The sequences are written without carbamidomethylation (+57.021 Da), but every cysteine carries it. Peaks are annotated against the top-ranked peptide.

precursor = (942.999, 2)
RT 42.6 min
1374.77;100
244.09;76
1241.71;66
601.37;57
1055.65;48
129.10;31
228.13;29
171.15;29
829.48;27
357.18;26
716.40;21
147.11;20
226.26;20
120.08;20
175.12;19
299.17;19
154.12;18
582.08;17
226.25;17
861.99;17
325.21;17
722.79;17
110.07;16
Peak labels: 147.11 -> y1 +K | 601.37 -> y6 | 716.40 -> y7 +D | 829.48 -> y8 +I | 1055.65 -> y10 +II | 1241.71 -> y12 +GE | 228.13 -> b2 +IN | 357.18 -> b3 +E | 129.10 -> y1-H2O | 244.09 -> internal NE | 299.17 -> internal NIA
First choice: INESAEGEIIIDGVNIAK
P(correct): 90%
Next best: none
Matched intensity: 58%
Backbone bonds with an ion: 8 of 17
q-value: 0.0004
Protein match: Multidrug resistance-associated protein 1 (Abcc1, O35379)
Position in protein: 1340-1357
Organism: Mus musculus
Residues the ladder does not order: I1-N2, S4-E6, G7-E8, G13-A17

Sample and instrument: Material from Mus musculus was analysed. Sample conditions: strain: NIH3T3; material: cell lysate; extract: biotinylated 20(S)-hydroxycholesterol probe pulldown. The protein sample was treated with trypsin for digestion. Fragmentation was carried out by HCD.